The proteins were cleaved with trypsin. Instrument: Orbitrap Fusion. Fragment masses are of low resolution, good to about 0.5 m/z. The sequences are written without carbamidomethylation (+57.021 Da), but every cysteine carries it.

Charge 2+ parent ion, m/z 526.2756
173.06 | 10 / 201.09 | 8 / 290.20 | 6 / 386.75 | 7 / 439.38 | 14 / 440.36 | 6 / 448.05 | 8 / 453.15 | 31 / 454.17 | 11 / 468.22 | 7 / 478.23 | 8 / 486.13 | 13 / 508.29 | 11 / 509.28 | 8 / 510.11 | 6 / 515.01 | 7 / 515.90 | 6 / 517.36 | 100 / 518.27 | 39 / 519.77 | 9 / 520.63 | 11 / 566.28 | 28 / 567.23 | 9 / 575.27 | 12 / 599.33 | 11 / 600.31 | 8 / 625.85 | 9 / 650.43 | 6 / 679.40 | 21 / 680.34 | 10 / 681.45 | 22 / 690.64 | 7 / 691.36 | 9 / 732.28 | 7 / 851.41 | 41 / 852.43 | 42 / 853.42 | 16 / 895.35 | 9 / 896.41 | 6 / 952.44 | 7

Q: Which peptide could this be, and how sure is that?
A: VGSELLYDR (high, 99%)

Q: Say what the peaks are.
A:
- 290.20: y2+
- 453.15: y3+
- 566.28: y4+
- 679.40: y5+
- 895.35: y7+
- 952.44: y8+
- 486.13: b5+
- 599.33: b6+
- 439.38: y7-H2O++
- 468.22: b5-H2O+
- 517.36: parent-H2O++
- 454.17: y3+ M+1
- 567.23: y4+ M+1
- 680.34: y5+ M+1
- 896.41: y7+ M+1

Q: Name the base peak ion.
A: m/z 517.36 is assigned as parent-H2O++, that is, the whole peptide after loss of water.